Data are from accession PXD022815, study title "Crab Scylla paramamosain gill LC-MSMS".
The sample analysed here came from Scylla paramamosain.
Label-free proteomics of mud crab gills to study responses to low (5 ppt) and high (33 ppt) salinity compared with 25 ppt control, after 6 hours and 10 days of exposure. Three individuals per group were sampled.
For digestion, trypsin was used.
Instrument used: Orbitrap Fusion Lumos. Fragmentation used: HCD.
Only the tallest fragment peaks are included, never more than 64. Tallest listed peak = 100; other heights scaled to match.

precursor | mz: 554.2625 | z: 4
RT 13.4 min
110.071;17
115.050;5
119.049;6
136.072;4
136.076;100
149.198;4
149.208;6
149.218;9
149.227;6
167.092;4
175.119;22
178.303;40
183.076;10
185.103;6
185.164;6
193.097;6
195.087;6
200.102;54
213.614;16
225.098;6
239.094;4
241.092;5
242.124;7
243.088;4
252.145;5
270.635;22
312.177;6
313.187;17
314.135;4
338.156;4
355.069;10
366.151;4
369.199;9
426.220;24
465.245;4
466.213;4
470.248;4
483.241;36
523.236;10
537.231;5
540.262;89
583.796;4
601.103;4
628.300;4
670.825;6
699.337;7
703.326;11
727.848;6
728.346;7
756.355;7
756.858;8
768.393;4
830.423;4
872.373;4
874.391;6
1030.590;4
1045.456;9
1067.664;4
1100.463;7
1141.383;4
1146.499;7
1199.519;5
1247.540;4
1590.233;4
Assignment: AQLVGHHSHTTGGGGGGYGGGGHR
Confidence: 99%
Calculated mass: 2213.0223 Da | Bonds covered: 17 of 23 | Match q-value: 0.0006 | Order not fixed by the main ion series: A1-Q2, V4-S8
Ion assignments:
110.071;17 [imm. H]
115.050;5 [int(GG)]
119.049;6 [unknown]
136.072;4 [unknown]
136.076;100 [imm. Y]
149.198;4 [unknown]
149.208;6 [unknown]
149.218;9 [unknown]
149.227;6 [unknown]
167.092;4 [int(GH-CO)]
175.119;22 [y1]
178.303;40 [unknown]
183.076;10 [b2-NH3]
185.103;6 [y3^2+]
185.164;6 [unknown]
193.097;6 [unknown]
195.087;6 [int(GH)]
200.102;54 [b2]
213.614;16 [y4^2+]
225.098;6 [int(HS)]
239.094;4 [unknown]
241.092;5 [unknown]
242.124;7 [y5^2+]
243.088;4 [unknown]
252.145;5 [unknown]
270.635;22 [y6^2+]
312.177;6 [y2]
313.187;17 [b3]
314.135;4 [unknown]
338.156;4 [unknown]
355.069;10 [unknown]
366.151;4 [unknown]
369.199;9 [y3]
426.220;24 [y4]
465.245;4 [unknown]
466.213;4 [y11^2+]
470.248;4 [unknown]
483.241;36 [y5]
523.236;10 [y13^2+]
537.231;5 [unknown]
540.262;89 [y6]
583.796;4 [unknown]
601.103;4 [unknown]
628.300;4 [unknown]
670.825;6 [b14^2+]
699.337;7 [b15^2+]
703.326;11 [y7]
727.848;6 [b16^2+]
728.346;7 [b16^2+ isotope]
756.355;7 [b17^2+]
756.858;8 [b17^2+ isotope]
768.393;4 [unknown]
830.423;4 [b8]
872.373;4 [unknown]
874.391;6 [y10]
1030.590;4 [unknown]
1045.456;9 [y13]
1067.664;4 [unknown]
1100.463;7 [unknown]
1141.383;4 [unknown]
1146.499;7 [y14]
1199.519;5 [unknown]
1247.540;4 [y15]
1590.233;4 [unknown]